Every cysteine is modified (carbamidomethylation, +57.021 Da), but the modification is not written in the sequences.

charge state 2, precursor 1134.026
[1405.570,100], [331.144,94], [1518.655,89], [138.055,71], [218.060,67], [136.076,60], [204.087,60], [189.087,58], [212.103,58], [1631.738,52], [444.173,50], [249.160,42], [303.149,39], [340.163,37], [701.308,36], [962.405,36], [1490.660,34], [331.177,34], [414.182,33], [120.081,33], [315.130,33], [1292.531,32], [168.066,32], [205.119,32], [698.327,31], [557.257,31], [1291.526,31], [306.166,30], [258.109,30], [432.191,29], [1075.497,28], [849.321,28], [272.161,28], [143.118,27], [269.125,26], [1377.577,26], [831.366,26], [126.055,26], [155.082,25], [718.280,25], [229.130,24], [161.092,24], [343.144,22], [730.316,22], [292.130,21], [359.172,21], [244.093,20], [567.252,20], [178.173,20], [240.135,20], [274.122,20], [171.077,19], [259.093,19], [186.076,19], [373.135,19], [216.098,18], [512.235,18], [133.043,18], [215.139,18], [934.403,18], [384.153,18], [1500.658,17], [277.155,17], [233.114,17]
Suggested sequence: ADQELMTYSHDNIICGITSV
Conf.: 99%
Close rivals: none in contention
Modifications: only the fixed ones | Formula: C95H151N25O35S2 | Share of listed intensity explained: 38% | Neutral mass: 2266.037 Da | Cleavage: one end was not made by the enzyme | Order taken from the database: A1-Q3, M6-D11, C15-I17, S19-V20
Annotation:
* 205.119 = y2
* 306.166 = y3
* 315.130 = b3
* 444.173 = b4
* 557.257 = b5
* 1291.526 = b11
* 1405.570 = b12
* 1518.655 = b13
* 1631.738 = b14
* 934.403 = b8-18
* 1377.577 = a12
* 1490.660 = a13
* 272.161 = internal GIT
* 331.144 = internal ICG
* 373.135 = internal DQE
* 432.191 = internal CGIT
* 133.043 = imm(C(cam))
* 136.076 = imm(Y)
* 1292.531 = b11 isotope

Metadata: Experimental condition: organism: Mus musculus; material: brain; treatment: hexosaminidase. Proteins were proteolysed with trypsin. The spectra come from Orbitrap Fusion Lumos, and fragmentation was by HCD.